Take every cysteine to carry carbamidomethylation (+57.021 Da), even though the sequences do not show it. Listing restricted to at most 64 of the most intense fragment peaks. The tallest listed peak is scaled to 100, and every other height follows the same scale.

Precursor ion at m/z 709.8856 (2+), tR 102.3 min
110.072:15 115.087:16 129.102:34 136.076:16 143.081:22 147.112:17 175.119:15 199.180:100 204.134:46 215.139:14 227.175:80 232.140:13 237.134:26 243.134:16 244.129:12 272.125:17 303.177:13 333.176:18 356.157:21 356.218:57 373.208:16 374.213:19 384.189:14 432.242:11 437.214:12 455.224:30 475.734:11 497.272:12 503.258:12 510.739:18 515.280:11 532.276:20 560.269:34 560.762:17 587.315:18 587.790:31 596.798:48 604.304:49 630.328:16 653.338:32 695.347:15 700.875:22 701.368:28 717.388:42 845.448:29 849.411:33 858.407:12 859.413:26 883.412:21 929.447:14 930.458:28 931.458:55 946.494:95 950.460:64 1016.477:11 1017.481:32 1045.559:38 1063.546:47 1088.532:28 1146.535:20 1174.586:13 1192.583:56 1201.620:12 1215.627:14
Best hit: LLELTCEKVEGK - probable
Mods: only the fixed ones; Chemical formula: C61H107N15O21S; Calculated mass: 1417.7487 Da; Intensity explained: 46%; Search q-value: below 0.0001
Assigned peaks: 129.102 (y1-H2O), 147.112 (y1), 199.180 (a2), 204.134 (y2), 215.139 (int(LT)), 227.175 (b2), 243.134 (int(LE)), 333.176 (y3), 356.218 (b3), 432.242 (y4), 475.734 (y8^2), 532.276 (y9^2), 587.790 (y10-H2O^2), 596.798 (y10^2), 653.338 (y11^2), 700.875 (p-H2O^2), 701.368 (p-NH3^2), 849.411 (y7), 950.460 (y8), 1063.546 (y9), 1174.586 (y10-H2O), 1192.583 (y10), 1215.627 (b10)

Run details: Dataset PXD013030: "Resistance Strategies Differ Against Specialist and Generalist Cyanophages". Recorded for this sample: organism: Synechococcus; treatment: uninfected. The proteins were cleaved with trypsin. Instrument: Q Exactive (fragmentation by HCD).